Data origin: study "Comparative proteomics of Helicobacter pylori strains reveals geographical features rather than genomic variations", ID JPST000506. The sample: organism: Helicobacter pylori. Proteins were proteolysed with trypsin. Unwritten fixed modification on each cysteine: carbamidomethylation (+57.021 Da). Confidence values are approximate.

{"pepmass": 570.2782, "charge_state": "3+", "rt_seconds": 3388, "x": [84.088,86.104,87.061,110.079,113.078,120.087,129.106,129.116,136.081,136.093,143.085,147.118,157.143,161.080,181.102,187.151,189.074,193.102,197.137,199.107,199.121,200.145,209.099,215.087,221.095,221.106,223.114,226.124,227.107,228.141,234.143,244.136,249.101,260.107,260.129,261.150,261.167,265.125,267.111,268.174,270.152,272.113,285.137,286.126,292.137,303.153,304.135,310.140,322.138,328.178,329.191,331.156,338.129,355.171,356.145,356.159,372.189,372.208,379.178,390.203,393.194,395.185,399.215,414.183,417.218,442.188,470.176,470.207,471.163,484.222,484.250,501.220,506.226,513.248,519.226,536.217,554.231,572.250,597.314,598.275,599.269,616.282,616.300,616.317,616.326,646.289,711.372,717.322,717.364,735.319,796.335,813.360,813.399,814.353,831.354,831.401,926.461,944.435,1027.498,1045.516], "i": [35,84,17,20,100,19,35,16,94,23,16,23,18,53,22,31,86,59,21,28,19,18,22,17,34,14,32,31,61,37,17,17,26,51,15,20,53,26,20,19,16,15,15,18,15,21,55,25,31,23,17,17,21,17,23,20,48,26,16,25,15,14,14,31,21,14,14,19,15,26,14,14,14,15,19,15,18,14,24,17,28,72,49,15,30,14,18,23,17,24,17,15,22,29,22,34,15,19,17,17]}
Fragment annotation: 147.118 [y1 +K]; 261.150 [y2 +N]; 390.203 [y3 +E]; 519.226 [y4 +E]; 260.129 [y4²⁺]; 616.300 [y5 +P]; 717.322 [y6 +T]; 831.401 [y7 +N]; 944.435 [y8 +L]; 1045.516 [y9 +T]; 189.074 [b2 +GM]; 260.107 [b3 +A]; 331.156 [b4 +A]; 129.106 [y1-H2O]; 244.136 [y2-NH3]; 372.189 [y3-H2O]; 501.220 [y4-H2O]; 598.275 [y5-H2O]; 599.269 [y5-NH3]; 813.360 [y7-H2O]; 814.353 [y7-NH3]; 926.461 [y8-H2O]; 1027.498 [y9-H2O]; 646.289 [b7-H2O]; 161.080 [a2]; 303.153 [a4]; 304.135 [internal GYT-H2O]; 322.138 [internal GYT]; 329.191 [internal TLN]; 356.145 [internal PEE]
Candidate sequences:
#1 GMAALGYTLNTPEENK (confidence 0.99)
Modified residues: none
Monoisotopic mass: 1707.8138 Da
Precursor error: -0.6 ppm
Intensity explained: 32%
From protein: ATP-dependent zinc metalloprotease FtsH (ftsH, P71408)
Residues: 460-475
Precursor neutral mass: 1707.813 Da
Residues the ladder does not order: G1-M2, L5-Y7